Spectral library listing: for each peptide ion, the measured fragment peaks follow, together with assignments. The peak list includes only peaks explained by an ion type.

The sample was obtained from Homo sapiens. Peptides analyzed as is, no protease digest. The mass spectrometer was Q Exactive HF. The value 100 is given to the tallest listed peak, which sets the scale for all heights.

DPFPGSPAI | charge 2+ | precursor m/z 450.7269
70.066, 100 P immonium
86.097, 98 L/I immonium
114.092, 4 y_1-H2O
120.081, 23 F immonium
132.102, 46 y_1
141.102, 3 PA-CO internal
169.098, 7 PA internal
185.093, 5 a_2
203.140, 3 y_2
213.087, 7 b_2
217.134, 3 PF-CO internal
224.103, 4 PGS-H2O internal
242.114, 11 PGS internal
245.128, 3 PF internal
300.190, 4 y_3
360.156, 12 b_3
410.205, 9 PGSPA internal
514.231, 3 b_5
583.253, 12 b_6-H2O
601.261, 14 b_6
Estimated confidence: near certain

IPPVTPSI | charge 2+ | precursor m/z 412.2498
70.066, 99 P immonium
72.081, 7 V immonium
74.061, 2 T immonium
86.097, 100 L/I immonium
132.102, 34 y_1
157.098, 4 PS-CO internal
167.081, 3 PS-H2O internal
169.133, 3 PV-CO internal
183.149, 16 a_2
185.092, 9 PS internal
197.128, 6 PV internal
199.108, 2 TP internal
201.123, 4 y_2-H2O
211.144, 15 b_2
219.133, 8 y_2
294.181, 8 PPV internal
298.175, 12 y_3-H2O
308.197, 2 b_3
316.186, 11 y_3
379.268, 2 a_4
395.229, 16 PPVT internal
407.265, 4 b_4
417.233, 2 y_4
480.316, 2 a_5
490.301, 12 b_5-H2O
508.312, 9 b_5
579.310, 7 PPVTPS internal
692.395, 2 b_7
Estimated confidence: near certain

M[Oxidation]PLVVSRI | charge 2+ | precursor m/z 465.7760
70.066, 62 P immonium
72.081, 45 V immonium
86.097, 100 L/I immonium
112.087, 5 R-NH3 immonium
132.102, 13 y_1
181.097, 32 b_2-CH4SO
183.148, 17 PL-CO internal
185.164, 7 LV-CO internal
211.143, 14 PL internal
213.158, 5 LV internal
217.100, 8 a_2
245.095, 19 b_2
294.180, 12 b_3-CH4SO
310.211, 5 PLV internal
358.175, 13 b_3
375.233, 22 y_3
392.258, 13 y_7^2+
400.227, 7 b_7^2+
433.775, 61 p-CH4SO^2+
456.766, 6 p-H2O^2+
474.302, 56 y_4
573.370, 85 y_5
686.454, 39 y_6
783.504, 21 y_7
Estimated confidence: near certain

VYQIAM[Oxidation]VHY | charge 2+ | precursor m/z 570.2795
84.045, 23 Q-NH3 immonium
86.097, 82 L/I immonium
101.071, 30 Q immonium
104.053, 5 M immonium
110.071, 25 H immonium
136.075, 100 Y immonium
235.143, 30 a_2
237.134, 4 VH internal
263.137, 7 b_2
292.127, 9 YQ internal
319.139, 23 y_2
391.199, 5 b_3
418.205, 4 y_3
572.281, 5 y_5-CH4SO
636.279, 11 y_5
685.359, 5 y_6-CH4SO
749.360, 5 y_6
860.397, 6 y_7-NH3
Estimated confidence: very likely